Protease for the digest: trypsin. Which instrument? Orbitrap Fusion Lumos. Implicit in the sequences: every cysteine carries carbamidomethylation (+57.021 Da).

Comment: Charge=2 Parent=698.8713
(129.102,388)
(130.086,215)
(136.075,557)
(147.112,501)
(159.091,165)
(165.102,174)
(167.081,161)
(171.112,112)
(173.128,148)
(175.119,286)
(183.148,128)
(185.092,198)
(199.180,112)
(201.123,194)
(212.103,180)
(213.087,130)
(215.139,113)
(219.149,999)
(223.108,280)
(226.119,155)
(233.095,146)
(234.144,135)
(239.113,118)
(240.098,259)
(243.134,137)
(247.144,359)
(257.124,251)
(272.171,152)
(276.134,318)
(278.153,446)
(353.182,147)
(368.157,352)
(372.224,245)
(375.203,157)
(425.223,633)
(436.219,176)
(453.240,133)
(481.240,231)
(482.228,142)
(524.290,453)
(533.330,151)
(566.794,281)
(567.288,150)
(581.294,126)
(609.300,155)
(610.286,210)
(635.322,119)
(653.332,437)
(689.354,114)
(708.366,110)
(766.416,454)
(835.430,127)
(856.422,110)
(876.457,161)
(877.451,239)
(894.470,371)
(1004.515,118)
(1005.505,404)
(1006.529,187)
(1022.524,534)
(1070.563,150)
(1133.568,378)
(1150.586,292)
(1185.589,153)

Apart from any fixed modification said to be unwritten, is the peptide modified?
The answer is no.

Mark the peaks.
129.102 [y1-H2O+] | 130.086 [y1-NH3+] | 147.112 [y1+] | 215.139 [int LE-CO] | 219.149 [a2+] | 243.134 [int LE] | 247.144 [b2+] | 257.124 [int QQ] | 276.134 [int FQ] | 278.153 [y2+] | 375.203 [b3+] | 425.223 [y3+] | 524.290 [y4+] | 566.794 [y9-H2O++] | 567.288 [y9-NH3++] | 635.322 [y5-H2O+] | 653.332 [y5+] | 766.416 [y6+] | 856.422 [b7-NH3+] | 876.457 [y7-H2O+] | 877.451 [y7-NH3+] | 894.470 [y7+] | 1004.515 [y8-H2O+] | 1005.505 [y8-NH3+] | 1022.524 [y8+] | 1133.568 [y9-NH3+] | 1150.586 [y9+]

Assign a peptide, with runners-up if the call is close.
VFQQQLEVFMK
Confidence in the match: 0.99